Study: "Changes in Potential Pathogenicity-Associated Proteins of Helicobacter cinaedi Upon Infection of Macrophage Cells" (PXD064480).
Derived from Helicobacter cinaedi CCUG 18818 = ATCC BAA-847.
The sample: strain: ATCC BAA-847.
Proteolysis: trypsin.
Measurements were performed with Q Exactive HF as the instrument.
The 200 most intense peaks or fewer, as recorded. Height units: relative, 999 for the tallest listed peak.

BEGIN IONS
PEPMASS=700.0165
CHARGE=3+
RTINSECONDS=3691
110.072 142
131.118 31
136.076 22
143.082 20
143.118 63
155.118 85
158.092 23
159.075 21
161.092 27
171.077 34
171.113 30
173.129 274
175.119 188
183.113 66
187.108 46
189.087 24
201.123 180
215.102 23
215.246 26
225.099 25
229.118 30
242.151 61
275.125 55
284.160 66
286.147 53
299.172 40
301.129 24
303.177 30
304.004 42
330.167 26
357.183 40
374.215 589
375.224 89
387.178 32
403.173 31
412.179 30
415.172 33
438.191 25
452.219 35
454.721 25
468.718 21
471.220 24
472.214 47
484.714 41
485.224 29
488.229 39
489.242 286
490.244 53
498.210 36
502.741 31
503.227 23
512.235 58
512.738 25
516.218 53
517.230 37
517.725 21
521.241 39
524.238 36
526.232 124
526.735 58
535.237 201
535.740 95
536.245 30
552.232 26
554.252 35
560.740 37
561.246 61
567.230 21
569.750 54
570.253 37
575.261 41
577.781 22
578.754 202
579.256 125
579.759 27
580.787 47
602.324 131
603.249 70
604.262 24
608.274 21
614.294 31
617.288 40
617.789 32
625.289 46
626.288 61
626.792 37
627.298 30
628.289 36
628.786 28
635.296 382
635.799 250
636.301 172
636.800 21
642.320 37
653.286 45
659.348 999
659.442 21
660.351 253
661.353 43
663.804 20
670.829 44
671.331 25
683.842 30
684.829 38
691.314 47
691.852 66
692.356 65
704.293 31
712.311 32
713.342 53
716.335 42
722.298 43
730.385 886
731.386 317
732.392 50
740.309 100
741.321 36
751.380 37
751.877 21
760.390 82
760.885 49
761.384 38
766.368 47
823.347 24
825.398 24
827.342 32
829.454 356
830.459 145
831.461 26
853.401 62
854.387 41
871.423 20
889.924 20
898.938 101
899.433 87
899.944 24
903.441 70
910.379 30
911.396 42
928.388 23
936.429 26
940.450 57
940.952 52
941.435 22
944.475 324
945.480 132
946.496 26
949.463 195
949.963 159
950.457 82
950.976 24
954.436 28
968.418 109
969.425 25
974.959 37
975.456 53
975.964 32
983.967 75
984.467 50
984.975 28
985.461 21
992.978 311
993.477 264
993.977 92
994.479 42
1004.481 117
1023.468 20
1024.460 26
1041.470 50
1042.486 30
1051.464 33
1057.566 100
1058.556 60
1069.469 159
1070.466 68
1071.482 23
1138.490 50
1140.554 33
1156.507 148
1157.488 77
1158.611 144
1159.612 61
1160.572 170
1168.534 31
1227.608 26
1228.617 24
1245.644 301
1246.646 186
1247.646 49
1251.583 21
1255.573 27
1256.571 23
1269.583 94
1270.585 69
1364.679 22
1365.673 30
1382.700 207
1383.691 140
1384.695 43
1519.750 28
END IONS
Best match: ISTGGYHHSTLDVAGLDAQR, probability 99%
Modified residues: none | Elemental formula: C89H140N28O31 | Cleavages seen: 17 of 19 | Organism: Helicobacter cinaedi
Fragment ions: 175.119 y1; 303.177 y2; 374.215 y3; 489.242 y4; 602.324 y5; 659.348 y6; 730.385 y7; 829.454 y8; 944.475 y9; 1057.566 y10; 1158.611 y11; 1245.644 y12; 1382.700 y13; 691.852 y13(2+); 1519.750 y14; 760.390 y14(2+); 898.938 y17(2+); 949.463 y18(2+); 992.978 y19(2+); 201.123 b2; 716.335 b7; 853.401 b8; 1041.470 b10; 521.241 b10(2+); 577.781 b11(2+); 1269.583 b12; 635.296 b12(2+); 684.829 b13(2+); 158.092 y1-NH3; 286.147 y2-NH3; 357.183 y3-NH3; 472.214 y4-NH3; 642.320 y6-NH3; 1364.679 y13-H2O; 1365.673 y13-NH3; 751.380 y14-H2O(2+); 889.924 y17-H2O(2+); 940.450 y18-H2O(2+); 983.967 y19-H2O(2+); 183.113 b2-H2O; 284.160 b3-H2O; 1023.468 b10-H2O; 512.235 b10-H2O(2+); 1251.583 b12-H2O; 626.288 b12-H2O(2+); 173.129 a2; 825.398 a8; 143.118 int(VA-CO); 159.075 int(TG); 161.092 int(ST-CO); 171.077 int(ST-H2O); 171.113 int(VA); 187.108 int(DV-CO); 189.087 int(ST); 215.102 int(DV); 225.099 int(HS); 229.118 int(LD); 242.151 int(AGL); 275.125 int(HH); 301.129 int(YH); 330.167 int(TLD); 415.172 int(GGYH); 438.191 int(YHH); 110.072 imm(H); 136.076 imm(Y); 490.244 y4 13C; 512.738 b10-H2O(2+) 13C; 626.792 b12-H2O(2+) 13C; 627.298 b12-H2O(2+) 13C2; 635.799 b12(2+) 13C; 636.301 b12(2+) 13C2; 636.800 b12(2+) 13C3; 660.351 y6 13C; 661.353 y6 13C2; 692.356 y13(2+) 13C; 731.386 y7 13C; 732.392 y7 13C2; 751.877 y14-H2O(2+) 13C; 760.885 y14(2+) 13C; 761.384 y14(2+) 13C2; 830.459 y8 13C; 831.461 y8 13C2; 899.433 y17(2+) 13C; 940.952 y18-H2O(2+) 13C; 945.480 y9 13C; 949.963 y18(2+) 13C; 950.457 y18(2+) 13C2; 984.467 y19-H2O(2+) 13C; 984.975 y19-H2O(2+) 13C2; 993.477 y19(2+) 13C; 993.977 y19(2+) 13C2; 994.479 y19(2+) 13C3; 1159.612 y11 13C; 1246.646 y12 13C; 1247.646 y12 13C2; 1270.585 b12 13C; 1383.691 y13 13C; 1384.695 y13 13C2